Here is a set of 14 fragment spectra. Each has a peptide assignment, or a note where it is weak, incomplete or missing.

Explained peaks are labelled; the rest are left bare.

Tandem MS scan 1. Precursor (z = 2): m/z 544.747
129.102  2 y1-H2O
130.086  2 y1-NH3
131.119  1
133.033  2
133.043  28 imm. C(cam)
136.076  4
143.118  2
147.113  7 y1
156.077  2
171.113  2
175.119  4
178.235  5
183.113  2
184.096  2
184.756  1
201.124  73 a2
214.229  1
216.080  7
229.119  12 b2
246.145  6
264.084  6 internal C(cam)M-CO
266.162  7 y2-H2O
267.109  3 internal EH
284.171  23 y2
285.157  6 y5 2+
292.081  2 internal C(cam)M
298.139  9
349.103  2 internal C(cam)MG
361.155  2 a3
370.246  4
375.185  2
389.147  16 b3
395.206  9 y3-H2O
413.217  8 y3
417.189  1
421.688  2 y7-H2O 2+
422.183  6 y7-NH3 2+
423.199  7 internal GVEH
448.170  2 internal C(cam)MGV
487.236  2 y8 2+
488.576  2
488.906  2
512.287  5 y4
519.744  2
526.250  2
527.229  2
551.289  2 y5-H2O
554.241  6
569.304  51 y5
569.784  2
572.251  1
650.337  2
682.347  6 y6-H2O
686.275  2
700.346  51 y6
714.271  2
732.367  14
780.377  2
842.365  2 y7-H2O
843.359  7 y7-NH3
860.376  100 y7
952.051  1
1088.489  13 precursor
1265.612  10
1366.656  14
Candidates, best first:
1. DLC(cam)MGVEHK, probability 99%
Calculated mass: 1087.4791 Da | Matched intensity: 79% | Residues whose order the peaks leave open: none

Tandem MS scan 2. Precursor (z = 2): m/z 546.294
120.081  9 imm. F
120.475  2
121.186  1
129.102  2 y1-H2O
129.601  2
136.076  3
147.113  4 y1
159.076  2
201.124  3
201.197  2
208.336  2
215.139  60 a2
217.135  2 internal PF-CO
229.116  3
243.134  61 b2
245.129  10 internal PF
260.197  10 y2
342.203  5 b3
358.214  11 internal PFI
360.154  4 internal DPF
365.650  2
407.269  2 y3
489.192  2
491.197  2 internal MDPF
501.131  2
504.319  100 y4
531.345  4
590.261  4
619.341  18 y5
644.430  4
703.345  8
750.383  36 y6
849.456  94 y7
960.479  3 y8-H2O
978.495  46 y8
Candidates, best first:
1. IEVMDPFIK, probability 99%
Calculated mass: 1090.5733 Da | Matched intensity: 91% | Residues whose order the peaks leave open: none

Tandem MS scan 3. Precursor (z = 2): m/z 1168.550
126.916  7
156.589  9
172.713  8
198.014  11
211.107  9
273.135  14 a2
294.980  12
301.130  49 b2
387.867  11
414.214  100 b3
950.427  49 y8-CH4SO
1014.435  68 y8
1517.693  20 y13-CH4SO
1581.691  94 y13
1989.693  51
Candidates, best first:
1. NWLIEVPQNLDPMTDM(ox)FEK, probability 35%
2. NWLIEVPQNLDPM(ox)TDMFEK, probability 25%
Too few site-determining ions to place the modification firmly.

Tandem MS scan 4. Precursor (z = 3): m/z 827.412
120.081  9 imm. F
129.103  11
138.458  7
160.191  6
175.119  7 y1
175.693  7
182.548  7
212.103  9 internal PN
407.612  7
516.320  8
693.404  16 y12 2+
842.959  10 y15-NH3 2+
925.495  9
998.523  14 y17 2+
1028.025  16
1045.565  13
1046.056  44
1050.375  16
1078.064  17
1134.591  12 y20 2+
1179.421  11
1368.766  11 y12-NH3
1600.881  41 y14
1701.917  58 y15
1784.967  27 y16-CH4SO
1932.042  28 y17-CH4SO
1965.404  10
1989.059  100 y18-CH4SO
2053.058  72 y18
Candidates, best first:
1. DPNTGFM(ox)TNTPLEVFTITPGRR, probability 90%
Calculated mass: 2479.2166 Da | Matched intensity: 68% | Residues whose order the peaks leave open: D1-P2, N3-T4, F6-M7, N9-T10, P11-R21

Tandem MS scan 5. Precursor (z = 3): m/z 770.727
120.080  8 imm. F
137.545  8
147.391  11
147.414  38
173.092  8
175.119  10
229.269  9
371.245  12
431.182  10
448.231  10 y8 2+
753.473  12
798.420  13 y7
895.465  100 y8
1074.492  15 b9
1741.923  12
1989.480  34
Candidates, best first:
1. YPEVQTLNEVELPGFVQGYK, probability 60%

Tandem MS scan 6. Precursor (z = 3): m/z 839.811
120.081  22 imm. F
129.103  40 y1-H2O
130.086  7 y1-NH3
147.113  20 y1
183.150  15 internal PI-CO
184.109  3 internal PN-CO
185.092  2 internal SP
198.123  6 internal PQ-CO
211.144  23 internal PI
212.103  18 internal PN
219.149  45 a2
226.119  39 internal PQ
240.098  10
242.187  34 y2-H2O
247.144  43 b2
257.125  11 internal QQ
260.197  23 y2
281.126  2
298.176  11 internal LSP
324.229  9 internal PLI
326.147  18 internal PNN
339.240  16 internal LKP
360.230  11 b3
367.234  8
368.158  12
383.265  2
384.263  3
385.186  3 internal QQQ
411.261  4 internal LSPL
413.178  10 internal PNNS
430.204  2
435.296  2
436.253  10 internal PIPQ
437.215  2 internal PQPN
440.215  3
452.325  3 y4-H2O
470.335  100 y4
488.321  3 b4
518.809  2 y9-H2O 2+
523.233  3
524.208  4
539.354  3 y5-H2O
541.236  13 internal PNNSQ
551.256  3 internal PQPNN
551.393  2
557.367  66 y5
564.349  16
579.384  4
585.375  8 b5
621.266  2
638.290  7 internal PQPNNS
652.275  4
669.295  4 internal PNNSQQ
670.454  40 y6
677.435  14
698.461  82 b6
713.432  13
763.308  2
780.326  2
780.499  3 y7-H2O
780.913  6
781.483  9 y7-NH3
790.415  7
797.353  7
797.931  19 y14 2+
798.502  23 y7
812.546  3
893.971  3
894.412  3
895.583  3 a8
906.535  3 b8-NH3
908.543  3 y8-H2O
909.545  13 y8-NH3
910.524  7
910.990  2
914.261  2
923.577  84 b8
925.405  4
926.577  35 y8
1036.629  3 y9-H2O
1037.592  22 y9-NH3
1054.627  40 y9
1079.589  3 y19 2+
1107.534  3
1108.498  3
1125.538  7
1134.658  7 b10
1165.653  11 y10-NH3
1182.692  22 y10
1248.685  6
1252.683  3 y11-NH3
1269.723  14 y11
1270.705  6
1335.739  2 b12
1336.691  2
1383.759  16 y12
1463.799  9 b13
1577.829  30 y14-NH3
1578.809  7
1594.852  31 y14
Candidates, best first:
1. FVLKPIPQPNNSQQQQLSPLIK, probability 99%
Calculated mass: 2516.4115 Da | Matched intensity: 86% | Protein's organism: Trichoplusia ni | Residues whose order the peaks leave open: F1-V2, P7-Q8, P9-N10, P19-L20

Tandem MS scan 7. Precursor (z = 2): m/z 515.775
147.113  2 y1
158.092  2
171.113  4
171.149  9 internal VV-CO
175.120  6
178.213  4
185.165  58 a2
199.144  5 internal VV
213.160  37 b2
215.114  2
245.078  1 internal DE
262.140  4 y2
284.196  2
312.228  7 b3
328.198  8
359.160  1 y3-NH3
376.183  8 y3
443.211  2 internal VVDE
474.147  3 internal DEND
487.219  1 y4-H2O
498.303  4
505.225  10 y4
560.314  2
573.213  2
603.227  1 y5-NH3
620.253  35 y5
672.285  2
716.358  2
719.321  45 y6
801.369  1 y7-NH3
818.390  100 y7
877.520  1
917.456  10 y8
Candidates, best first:
1. LVVVDENDK, probability 99%
Calculated mass: 1029.5342 Da | Matched intensity: 89% | Residues whose order the peaks leave open: none

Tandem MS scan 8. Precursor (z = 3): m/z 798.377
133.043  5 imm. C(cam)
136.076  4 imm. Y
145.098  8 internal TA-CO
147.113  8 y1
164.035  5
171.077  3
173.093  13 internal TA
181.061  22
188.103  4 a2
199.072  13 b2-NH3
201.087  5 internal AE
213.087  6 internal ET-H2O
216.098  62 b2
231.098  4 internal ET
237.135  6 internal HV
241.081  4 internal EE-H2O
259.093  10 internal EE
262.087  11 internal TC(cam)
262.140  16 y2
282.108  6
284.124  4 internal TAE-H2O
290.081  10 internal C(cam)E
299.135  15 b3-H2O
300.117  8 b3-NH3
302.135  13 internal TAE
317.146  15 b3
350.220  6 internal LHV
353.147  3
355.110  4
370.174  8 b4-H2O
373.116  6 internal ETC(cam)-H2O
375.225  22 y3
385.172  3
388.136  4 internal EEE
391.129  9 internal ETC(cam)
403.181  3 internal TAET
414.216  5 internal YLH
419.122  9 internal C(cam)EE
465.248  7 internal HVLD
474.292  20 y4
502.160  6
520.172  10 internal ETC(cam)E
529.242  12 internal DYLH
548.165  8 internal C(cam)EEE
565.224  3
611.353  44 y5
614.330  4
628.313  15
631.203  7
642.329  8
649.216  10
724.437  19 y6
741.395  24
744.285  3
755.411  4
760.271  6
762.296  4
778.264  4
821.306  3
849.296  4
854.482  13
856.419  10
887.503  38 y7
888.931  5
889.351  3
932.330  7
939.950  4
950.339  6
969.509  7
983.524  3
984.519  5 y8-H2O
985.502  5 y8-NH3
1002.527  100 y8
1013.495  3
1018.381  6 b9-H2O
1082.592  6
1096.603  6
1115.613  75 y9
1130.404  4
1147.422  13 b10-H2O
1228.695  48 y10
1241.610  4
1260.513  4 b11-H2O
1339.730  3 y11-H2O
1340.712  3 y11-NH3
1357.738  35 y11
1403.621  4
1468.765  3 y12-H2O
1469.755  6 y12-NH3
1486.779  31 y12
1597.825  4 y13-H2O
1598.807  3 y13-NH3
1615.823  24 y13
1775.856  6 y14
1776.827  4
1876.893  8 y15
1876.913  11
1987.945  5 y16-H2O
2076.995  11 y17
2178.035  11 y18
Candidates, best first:
1. SQTAETC(cam)EEELIDYLHVLDK, probability 99%
Calculated mass: 2392.1104 Da | Matched intensity: 78% | Protein's organism: Trichoplusia ni | Residues whose order the peaks leave open: S1-Q2, A4-E5

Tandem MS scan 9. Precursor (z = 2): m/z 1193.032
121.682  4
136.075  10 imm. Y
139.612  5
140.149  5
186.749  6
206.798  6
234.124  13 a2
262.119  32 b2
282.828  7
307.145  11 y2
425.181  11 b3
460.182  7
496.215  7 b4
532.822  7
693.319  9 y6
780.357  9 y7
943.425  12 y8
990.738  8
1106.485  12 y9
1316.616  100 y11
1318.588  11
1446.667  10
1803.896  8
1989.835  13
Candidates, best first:
1. NFYASEDLEPIYYSTGEVC(cam)K, probability 90%
Calculated mass: 2384.0518 Da | Matched intensity: 70% | Residues whose order the peaks leave open: N1-F2, S5-E9, P10-I11, T15-V18, C19-K20

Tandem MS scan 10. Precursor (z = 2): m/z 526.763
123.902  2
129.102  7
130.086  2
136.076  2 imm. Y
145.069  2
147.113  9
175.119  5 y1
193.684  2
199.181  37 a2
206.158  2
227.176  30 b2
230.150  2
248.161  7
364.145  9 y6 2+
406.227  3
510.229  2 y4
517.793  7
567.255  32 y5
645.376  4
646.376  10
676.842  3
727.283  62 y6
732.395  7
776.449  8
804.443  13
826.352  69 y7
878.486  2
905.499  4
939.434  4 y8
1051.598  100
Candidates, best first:
1. LLVC(cam)GGYDR, probability 99%
Calculated mass: 1051.5121 Da | Matched intensity: 56% | Protein's organism: Trichoplusia ni | Residues whose order the peaks leave open: G6-D8

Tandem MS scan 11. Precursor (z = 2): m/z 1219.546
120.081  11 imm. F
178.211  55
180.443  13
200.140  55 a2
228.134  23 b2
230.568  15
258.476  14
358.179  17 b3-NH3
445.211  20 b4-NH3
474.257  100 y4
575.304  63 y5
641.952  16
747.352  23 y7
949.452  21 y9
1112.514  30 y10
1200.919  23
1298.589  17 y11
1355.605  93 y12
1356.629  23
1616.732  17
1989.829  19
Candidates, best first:
1. QVFSDMDFLGWYTTGDTPTEK, probability 90%
Calculated mass: 2437.0784 Da | Matched intensity: 71% | Protein's organism: Trichoplusia ni | Residues whose order the peaks leave open: Q1-V2, F3-L9, G15-D16, P18-K21

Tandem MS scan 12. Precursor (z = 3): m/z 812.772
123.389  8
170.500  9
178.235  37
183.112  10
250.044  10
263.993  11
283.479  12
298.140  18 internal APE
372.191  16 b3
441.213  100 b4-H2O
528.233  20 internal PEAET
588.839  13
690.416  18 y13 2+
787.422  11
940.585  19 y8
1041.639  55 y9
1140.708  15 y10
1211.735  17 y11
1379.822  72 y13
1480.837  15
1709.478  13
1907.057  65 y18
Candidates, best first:
1. (pyro)-QFISAPEAETPAAVTPNIELVKK, probability 90%
Calculated mass: 2435.2948 Da | Matched intensity: 74% | Protein's organism: Trichoplusia ni | Residues whose order the peaks leave open: Q1-I3, S4-A5, P6-T10, P11-A12, P16-K23

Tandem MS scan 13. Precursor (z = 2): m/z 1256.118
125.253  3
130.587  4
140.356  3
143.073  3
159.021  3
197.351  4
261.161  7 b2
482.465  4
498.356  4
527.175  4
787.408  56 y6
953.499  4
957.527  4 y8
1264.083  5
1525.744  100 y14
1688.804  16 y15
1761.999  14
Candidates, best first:
1. IFISNTFYPGQGDNAVPSWELR, probability 60%

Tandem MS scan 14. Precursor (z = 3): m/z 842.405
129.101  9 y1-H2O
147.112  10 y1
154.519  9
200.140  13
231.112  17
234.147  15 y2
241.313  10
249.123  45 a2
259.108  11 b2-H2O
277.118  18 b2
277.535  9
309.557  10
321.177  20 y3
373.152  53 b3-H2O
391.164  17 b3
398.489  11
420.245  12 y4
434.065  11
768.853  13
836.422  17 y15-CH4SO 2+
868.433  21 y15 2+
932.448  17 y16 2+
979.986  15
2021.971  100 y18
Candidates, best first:
1. EFNLGTQSIM(ox)GPWVRDEEVSSK, probability 90%
Calculated mass: 2524.1904 Da | Matched intensity: 76% | Protein's organism: Trichoplusia ni | Residues whose order the peaks leave open: E1-F2, G5-T6, S8-E18

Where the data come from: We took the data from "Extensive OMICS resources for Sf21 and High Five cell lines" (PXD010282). The study covers Spodoptera frugiperda and Trichoplusia ni. Proteins were subjected to digestion with trypsin. These are deconvoluted peaks, so an ion of higher charge, the precursor included, can appear at its 1+ m/z.